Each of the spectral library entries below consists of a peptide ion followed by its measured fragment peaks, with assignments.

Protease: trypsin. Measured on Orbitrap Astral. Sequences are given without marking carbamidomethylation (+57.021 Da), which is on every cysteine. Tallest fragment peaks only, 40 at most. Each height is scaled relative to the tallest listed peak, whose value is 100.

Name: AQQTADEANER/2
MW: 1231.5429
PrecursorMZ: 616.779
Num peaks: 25
166.05 8
172.11 9 a2
175.12 17 y1
183.08 57 b2-NH3
200.10 96 b2
212.10 10 int QT-H2O
230.11 12 int QT
240.10 13
257.12 11 int QQ
311.13 19 b3-NH3
328.16 14 b3
418.20 10 y3
489.24 37 y4
499.72 11
508.22 45 y9-H2O^2
555.24 7
572.25 13 y10-H2O^2
590.75 7
599.26 10
733.31 58 y6
804.35 60 y7
905.39 100 y8
1015.44 17 y9-H2O
1016.43 45 y9-NH3
1033.45 83 y9
Assignment confidence: firm

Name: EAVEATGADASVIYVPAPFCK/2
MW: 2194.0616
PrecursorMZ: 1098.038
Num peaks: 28
201.09 15 b2
254.15 3
282.14 8 b3-H2O
300.15 10 b3
307.14 5 y2
405.16 4 int PFC
454.21 4 y3
472.24 5 a5
500.23 7 b5
502.21 4
551.26 35 y4
583.27 6 b6-H2O
622.30 7 y5
719.35 100 y6
729.34 4 b8
818.42 13 y7
897.39 8 b10-H2O
915.41 4 b10
981.49 10 y8
1094.57 13 y9
1193.64 4 y10
1194.64 5 y10 iso1
1280.67 6 y11
1351.71 5 y12
1466.73 6 y13
1537.77 4 y14
1594.79 7 y15
1695.85 4 y16
Assignment confidence: firm

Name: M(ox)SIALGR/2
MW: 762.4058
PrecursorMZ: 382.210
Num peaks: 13
155.12 19
207.08 21 a2
232.14 28 y2
235.07 17 b2
299.69 12 y6-H2O^2
345.22 26 y3
348.16 18 b3
350.21 33 precursor-CH4SO^2
373.70 16 precursor-NH3^2
416.26 100 y4
529.34 52 y5
616.38 25 y6
626.36 22
Assignment confidence: firm

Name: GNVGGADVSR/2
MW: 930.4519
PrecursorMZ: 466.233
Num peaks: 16
129.10 36
155.04 10 b2-NH3
172.07 77 b2
175.12 14 y1
226.12 11
243.14 12 a3
271.14 10 b3
283.14 8
361.22 22 y3
460.22 10
547.28 8 y5
589.29 11
604.30 36 y6
661.33 100 y7
760.39 15 y8
776.38 21
Assignment confidence: firm